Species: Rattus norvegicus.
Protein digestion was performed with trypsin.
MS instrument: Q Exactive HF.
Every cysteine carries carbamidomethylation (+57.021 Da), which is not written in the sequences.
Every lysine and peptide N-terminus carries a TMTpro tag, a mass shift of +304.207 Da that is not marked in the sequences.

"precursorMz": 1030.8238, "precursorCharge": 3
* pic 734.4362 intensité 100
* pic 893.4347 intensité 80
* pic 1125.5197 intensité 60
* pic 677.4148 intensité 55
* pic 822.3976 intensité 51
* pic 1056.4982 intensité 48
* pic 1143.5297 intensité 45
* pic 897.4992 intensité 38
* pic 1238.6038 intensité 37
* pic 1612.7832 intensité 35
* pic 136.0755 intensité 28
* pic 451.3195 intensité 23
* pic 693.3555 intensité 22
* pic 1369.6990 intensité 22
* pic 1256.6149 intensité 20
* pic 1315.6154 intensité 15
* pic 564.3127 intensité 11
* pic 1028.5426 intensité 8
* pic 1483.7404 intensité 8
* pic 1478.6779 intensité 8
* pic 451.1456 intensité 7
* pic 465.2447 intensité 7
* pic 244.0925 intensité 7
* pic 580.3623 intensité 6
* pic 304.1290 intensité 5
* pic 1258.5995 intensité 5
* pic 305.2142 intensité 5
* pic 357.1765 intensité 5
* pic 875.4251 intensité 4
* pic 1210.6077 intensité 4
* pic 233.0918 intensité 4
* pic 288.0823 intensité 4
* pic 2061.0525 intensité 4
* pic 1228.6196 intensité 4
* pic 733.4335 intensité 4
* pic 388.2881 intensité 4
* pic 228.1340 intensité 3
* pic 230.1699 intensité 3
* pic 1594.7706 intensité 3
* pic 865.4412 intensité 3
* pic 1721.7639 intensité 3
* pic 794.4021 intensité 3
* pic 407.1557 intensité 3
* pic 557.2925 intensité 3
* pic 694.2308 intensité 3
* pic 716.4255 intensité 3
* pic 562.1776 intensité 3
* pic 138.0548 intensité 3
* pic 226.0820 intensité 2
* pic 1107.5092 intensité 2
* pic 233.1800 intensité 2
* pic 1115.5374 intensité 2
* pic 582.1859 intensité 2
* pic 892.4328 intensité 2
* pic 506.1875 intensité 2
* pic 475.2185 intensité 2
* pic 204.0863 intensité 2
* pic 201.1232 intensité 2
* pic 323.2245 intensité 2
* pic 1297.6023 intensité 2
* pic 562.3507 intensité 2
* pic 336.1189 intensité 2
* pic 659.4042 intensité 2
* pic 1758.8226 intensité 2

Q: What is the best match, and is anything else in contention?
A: CVEEAYSLLNEYGDDMYGPEK - confident

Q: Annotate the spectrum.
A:
ion	m/z
immonium Y	136.0755
internal SL	201.1232
internal NE-H2O	226.0820
internal LN	228.1340
internal NE	244.0925
internal GDD	288.0823
cleaved tag	305.2142
internal YGD	336.1189
internal LNE	357.1765
internal NEY	407.1557
internal YGDD	451.1456
y1	451.3195
b1	465.2447
y2-H2O	562.3507
b2	564.3127
y2	580.3623
y3-H2O	659.4042
y3	677.4148
b3	693.3555
y4-H2O	716.4255
y4	734.4362
a4	794.4021
b4	822.3976
a5	865.4412
b5-H2O	875.4251
b5	893.4347
y5	897.4992
y6	1028.5426
b6	1056.4982
a7	1115.5374
b7-H2O	1125.5197
b7	1143.5297
a8	1228.6196
b8-H2O	1238.6038
b8	1256.6149
y8	1258.5995
y9-H2O	1297.6023
y9	1315.6154
b9	1369.6990
y10	1478.6779
b10	1483.7404
b11-H2O	1594.7706
b11	1612.7832
y12	1721.7639
b12-NH3	1758.8226

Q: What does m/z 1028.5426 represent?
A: m/z 1028.5426 is y6: the last 6 residues (MYGPEK), charge 1+.

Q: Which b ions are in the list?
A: b1, b2, b3, b4, b5, b6, b7, b8, b9, b10 and b11.